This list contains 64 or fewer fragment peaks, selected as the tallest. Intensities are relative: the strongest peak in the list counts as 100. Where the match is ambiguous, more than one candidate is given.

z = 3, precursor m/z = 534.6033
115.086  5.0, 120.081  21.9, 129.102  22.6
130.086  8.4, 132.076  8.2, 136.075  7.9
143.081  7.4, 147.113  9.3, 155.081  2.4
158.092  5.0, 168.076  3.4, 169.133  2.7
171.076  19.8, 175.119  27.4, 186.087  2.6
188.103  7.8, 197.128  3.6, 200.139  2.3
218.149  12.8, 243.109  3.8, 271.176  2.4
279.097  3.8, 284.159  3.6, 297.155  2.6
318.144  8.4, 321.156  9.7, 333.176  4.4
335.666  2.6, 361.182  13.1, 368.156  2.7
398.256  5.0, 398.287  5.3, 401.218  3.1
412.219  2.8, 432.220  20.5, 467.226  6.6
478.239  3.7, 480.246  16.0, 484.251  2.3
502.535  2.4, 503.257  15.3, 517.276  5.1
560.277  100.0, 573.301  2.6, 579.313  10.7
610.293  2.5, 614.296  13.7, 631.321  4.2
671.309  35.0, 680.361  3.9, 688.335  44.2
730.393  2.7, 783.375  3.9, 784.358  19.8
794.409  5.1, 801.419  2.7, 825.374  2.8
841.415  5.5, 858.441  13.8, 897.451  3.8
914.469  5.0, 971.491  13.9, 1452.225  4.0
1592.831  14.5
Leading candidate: QGKP(ox)GFP(ox)GLQGAAGER 75%; alternatively something else 25%
Observed mass: 1600.788 Da
Peak labels: 560.277: y_6 | 688.335: y_7 | 671.309: y_7-NH3 | 175.119: y_1 | 120.081: immonium F | 432.220: y_4 | 784.358: b_8-NH3 | 171.076: int. P(ox)G | 503.257: y_5 | 971.491: y_10 | 858.441: y_9 | 614.296: b_6-NH3 | 361.182: y_3 | 318.144: int. P(ox)GF | 143.081: int. AA | 467.226: b_5-NH3 | 841.415: y_9-NH3 | 115.086: int. AA-CO | 158.092: a_2 | 914.469: b_9 | 631.321: b_6 | 783.375: b_8-H2O | 897.451: b_9-NH3 | 284.159: int. P(ox)GL | 168.076: b_2-H2O | 401.218: y_8^2 | 412.219: int. P(ox)GLQ | 801.419: y_8 | 297.155: b_3-NH3 | 186.087: b_2 | 335.666: y_7-H2O^2 | 484.251: b_5

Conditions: The sample material stems from Schistosoma mansoni. Sample conditions: material: esophageal fragment of adult worm; time: adult, 45 days after mouse infection. The peptides come from proteins digested with trypsin. Mass spectrometer used: Q Exactive HF.